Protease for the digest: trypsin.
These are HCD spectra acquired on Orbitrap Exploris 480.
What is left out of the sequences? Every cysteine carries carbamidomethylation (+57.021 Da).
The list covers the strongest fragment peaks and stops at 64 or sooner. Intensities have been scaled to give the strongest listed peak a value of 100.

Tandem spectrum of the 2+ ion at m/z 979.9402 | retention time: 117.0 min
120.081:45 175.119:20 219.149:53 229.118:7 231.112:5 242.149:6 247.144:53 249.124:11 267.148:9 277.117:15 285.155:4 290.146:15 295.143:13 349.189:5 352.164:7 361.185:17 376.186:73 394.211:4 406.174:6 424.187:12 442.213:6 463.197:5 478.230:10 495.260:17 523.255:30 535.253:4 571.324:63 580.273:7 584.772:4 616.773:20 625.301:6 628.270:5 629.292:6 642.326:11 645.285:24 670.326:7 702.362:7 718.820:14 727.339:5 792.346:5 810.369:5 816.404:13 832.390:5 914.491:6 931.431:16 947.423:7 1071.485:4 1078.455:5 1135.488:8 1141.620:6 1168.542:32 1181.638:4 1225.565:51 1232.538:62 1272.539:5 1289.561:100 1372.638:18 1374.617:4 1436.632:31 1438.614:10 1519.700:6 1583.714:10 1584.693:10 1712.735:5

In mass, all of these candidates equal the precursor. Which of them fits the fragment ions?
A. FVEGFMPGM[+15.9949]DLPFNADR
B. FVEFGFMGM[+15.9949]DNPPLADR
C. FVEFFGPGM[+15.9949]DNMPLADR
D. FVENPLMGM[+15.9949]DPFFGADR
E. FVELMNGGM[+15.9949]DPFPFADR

Answer: C

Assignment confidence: very strong
Peaks accounted for: {"1289.561": "y12", "376.186": "b3", "571.324": "y5", "1232.538": "y11", "219.149": "a2", "247.144": "b2", "1225.565": "y12-CH4SO", "120.081": "Imm-F", "1168.542": "y11-CH4SO", "1436.632": "y13", "523.255": "b4", "645.285": "y12²⁺", "616.773": "y11²⁺", "175.119": "y1", "1372.638": "y13-CH4SO", "495.260": "a4", "361.185": "y3", "931.431": "y8", "290.146": "y2", "277.117": "internal EF", "718.820": "y13²⁺", "295.143": "internal FF", "816.404": "y7", "424.187": "internal EFF", "249.124": "internal EF-CO", "642.326": "a5", "1583.714": "y14", "267.148": "internal FF-CO", "1135.488": "y10", "702.362": "y6", "229.118": "internal VE", "670.326": "b5", "352.164": "internal FFG", "406.174": "internal EFF-H2O", "1519.700": "y14-CH4SO", "792.346": "y14²⁺", "1078.455": "y9", "1712.735": "y15", "1272.539": "y12-NH3", "727.339": "b6", "584.772": "y11-CH4SO²⁺", "1071.485": "y10-CH4SO"}